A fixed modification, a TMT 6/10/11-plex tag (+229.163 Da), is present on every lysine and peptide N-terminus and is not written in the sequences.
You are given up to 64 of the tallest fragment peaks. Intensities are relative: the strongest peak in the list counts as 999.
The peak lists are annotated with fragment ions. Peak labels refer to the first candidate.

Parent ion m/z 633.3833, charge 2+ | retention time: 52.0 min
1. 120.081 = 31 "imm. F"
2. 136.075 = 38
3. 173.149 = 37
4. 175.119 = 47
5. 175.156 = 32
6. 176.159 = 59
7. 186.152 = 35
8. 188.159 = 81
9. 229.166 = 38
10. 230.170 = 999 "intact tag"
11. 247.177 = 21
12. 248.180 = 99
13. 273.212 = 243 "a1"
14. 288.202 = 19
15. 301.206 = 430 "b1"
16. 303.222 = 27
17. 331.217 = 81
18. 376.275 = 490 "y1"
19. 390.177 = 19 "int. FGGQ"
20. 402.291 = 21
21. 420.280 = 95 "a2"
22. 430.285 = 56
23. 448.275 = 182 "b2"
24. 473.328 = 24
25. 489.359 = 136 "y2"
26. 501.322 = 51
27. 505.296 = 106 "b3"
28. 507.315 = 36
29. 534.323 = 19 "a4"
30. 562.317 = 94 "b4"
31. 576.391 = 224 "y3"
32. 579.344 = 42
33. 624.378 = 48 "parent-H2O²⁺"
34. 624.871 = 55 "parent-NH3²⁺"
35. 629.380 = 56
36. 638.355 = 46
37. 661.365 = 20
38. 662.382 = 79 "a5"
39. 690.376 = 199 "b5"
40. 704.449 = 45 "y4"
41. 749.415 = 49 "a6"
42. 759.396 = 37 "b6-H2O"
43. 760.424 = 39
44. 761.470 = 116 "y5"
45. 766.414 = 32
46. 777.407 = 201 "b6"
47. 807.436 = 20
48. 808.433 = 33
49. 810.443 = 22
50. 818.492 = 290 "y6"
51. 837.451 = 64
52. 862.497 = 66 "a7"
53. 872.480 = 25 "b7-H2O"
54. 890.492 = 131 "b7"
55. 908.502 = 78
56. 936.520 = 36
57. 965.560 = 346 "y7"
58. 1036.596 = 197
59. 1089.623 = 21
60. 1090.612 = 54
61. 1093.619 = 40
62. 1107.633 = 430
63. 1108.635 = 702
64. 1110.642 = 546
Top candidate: AFGGQSLK
Confidence: 99%
Close rivals: none
Modifications: only the fixed ones; Calculated monoisotopic mass: 1264.7545 Da; Mass error: -1.9 ppm; Backbone bonds with an ion: 7 of 7; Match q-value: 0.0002

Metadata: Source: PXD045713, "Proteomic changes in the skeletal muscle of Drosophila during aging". Derived from Drosophila melanogaster. Digestion: trypsin. MS2 spectra: HCD, acquired on Orbitrap Fusion.